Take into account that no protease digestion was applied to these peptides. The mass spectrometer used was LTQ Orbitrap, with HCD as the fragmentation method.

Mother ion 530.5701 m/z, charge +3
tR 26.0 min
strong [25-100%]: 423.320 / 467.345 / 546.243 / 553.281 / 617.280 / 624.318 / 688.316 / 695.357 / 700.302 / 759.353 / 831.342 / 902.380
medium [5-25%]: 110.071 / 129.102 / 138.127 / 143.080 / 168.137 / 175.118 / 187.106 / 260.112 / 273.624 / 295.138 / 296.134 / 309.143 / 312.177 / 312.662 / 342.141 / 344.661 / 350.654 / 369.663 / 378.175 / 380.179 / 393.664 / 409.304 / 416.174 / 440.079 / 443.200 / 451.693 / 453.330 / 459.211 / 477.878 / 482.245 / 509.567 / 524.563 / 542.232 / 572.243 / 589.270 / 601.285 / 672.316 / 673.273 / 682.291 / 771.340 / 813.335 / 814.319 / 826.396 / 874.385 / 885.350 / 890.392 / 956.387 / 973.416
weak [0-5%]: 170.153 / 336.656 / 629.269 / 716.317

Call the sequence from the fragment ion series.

The precursor sits at m/z 530.5701 with charge 3+, so the neutral mass is 1588.688 Da.

y series, reading in from the C-terminus, initial value water plus a proton (19.018):
y1 175.118: +156.100 = R
y2 312.177: +137.059 = H
y3 459.211: +147.034 = M(+15.99)
y4 546.243: +87.032 = S
y5 617.280: +71.037 = A
y6 688.316: +71.036 = A
y7 759.353: +71.037 = A
y8 890.392: +131.039 = M
The whole peptide (MH+) lies 699.30 above the last y ion, matching an unread stretch

The b-ion series, read from the N-terminus, with a start of 1.007 (one proton):
b ion 296.134: +295.127 = an unread stretch
b ion 443.200: +147.066 = F
b ion 572.243: +129.043 = E
b ion 700.302: +128.059 = Q
b ion 831.342: +131.040 = M
b ion 902.380: +71.038 = A
b ion 973.416: +71.036 = A

These steps get as far as <295.127>FEQMAAASM[+15.9949]HR, leaving the gaps open.

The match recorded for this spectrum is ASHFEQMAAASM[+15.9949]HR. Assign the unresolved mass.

295.127 Da is ASH, whose residues add up to 295.128.
Total: 1588.687 Da calculated, 1588.688 Da from the precursor.

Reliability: 99%
Marked peaks: 110.071: immonium H, 143.080: AA internal, 175.118: y(1)+, 273.624: y(4)++, 296.134: b(3)+, 309.143: y(5)++, 312.177: y(2)+, 312.662: y(6)-CH4SO++, 342.141: b(6)-NH3++, 344.661: y(6)++, 350.654: b(6)++, 380.179: y(7)++, 416.174: b(7)++, 443.200: b(4)+, 451.693: b(8)++, 459.211: y(3)+, 477.878: y(12)+++, 482.245: y(4)-CH4SO+, 524.563: prec-H2O+++, 542.232: HFEQ internal, 546.243: y(4)+, 553.281: y(5)-CH4SO+, 572.243: b(5)+, 617.280: y(5)+, 624.318: y(6)-CH4SO+, 672.316: a(6)+, 682.291: b(6)-H2O+, 688.316: y(6)+, 695.357: y(7)-CH4SO+, 700.302: b(6)+, 716.317: y(12)++, 759.353: y(7)+, 813.335: b(7)-H2O+, 814.319: b(7)-NH3+, 826.396: y(8)-CH4SO+, 831.342: b(7)+, 874.385: a(8)+, 885.350: b(8)-NH3+, 890.392: y(8)+, 902.380: b(8)+, 956.387: b(9)-NH3+, 973.416: b(9)+